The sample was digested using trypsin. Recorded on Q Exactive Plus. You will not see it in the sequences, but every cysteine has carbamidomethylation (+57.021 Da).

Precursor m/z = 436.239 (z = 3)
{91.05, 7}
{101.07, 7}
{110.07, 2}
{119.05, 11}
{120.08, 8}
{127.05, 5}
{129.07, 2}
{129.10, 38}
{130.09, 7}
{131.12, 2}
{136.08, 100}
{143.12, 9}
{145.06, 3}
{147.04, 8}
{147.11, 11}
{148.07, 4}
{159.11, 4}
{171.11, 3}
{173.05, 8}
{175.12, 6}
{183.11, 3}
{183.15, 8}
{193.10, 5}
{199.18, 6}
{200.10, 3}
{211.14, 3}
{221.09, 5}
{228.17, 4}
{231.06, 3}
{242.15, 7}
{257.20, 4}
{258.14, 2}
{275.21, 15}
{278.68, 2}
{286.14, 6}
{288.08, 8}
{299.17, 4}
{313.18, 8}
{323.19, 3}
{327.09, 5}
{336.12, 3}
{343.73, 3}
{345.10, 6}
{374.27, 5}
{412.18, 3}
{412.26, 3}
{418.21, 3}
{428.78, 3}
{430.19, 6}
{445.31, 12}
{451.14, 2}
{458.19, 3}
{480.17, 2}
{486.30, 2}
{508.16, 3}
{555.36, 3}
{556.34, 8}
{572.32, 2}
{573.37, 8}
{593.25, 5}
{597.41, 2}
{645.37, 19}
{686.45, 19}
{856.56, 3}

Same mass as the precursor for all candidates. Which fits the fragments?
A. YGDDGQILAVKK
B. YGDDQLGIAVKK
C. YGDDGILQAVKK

Choice C (YGDDGILQAVKK). The b and y ions that match come to 12 for A, 11 for B and 15 for C.

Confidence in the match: very strong, 99%
Annotation:
ion	m/z
y1+	147.11
y2+	275.21
y3+	374.27
y4+	445.31
y5+	573.37
y6+	686.45
y6++	343.73
y8+	856.56
y8++	428.78
y9++	486.30
y11++	572.32
b2+	221.09
b3+	336.12
b4+	451.14
b5+	508.16
y1-H2O+	129.10
y1-NH3+	130.09
y2-H2O+	257.20
y5-NH3+	556.34
y5-NH3++	278.68
a2+	193.10
a5+	480.17
internal GI-CO	143.12
internal GD-CO	145.06
internal GI	171.11
internal GD	173.05
internal QA	200.10
internal VK	228.17
internal DD	231.06
internal LQ	242.15
internal DGI	286.14
internal GDD	288.08
internal QAV	299.17
internal LQA	313.18
internal GDDG	345.10
internal GILQ	412.26
imm. Q	101.07
imm. Y	136.08